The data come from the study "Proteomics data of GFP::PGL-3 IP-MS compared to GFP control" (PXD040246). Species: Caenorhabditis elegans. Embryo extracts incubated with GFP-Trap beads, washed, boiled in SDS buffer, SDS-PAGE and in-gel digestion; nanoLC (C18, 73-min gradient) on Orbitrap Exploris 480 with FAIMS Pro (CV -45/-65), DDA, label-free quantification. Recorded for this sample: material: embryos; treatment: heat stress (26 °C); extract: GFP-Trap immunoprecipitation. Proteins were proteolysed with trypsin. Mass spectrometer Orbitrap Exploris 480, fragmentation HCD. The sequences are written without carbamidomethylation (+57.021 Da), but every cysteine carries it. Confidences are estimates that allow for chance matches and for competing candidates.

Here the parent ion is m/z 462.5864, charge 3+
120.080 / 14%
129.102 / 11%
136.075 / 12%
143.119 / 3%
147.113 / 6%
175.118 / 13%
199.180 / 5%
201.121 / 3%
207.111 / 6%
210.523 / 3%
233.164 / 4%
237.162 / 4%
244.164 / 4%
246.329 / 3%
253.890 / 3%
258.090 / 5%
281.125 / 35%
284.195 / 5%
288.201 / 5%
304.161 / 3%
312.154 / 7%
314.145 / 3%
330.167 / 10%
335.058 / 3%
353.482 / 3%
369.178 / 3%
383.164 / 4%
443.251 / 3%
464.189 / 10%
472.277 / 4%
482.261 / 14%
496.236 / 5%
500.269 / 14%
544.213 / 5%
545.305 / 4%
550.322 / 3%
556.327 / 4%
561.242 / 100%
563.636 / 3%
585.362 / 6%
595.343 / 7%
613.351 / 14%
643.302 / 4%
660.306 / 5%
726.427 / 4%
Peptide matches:
- ISEILGLVPCER | 0.99
Molecular formula: C60H104N16O19S | Calculated monoisotopic mass: 1384.7384 Da | Matched intensity: 62% | Cleavages seen: 10 of 11 | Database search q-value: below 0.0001 | Taxon: Caenorhabditis elegans | Measured neutral mass: 1384.737 Da | Residues whose order the peaks leave open: I1-S2
Annotation:
y1 175.118
b2 201.121
int PC 258.090
y4++ 281.125
int ILG 284.195
y2 304.161
b3-H2O 312.154
b3 330.167
b4 443.251
y3 464.189
y4-NH3 544.213
b5 556.327
y4 561.242
a6 585.362
b6-H2O 595.343
b6 613.351
y5 660.306
b7 726.427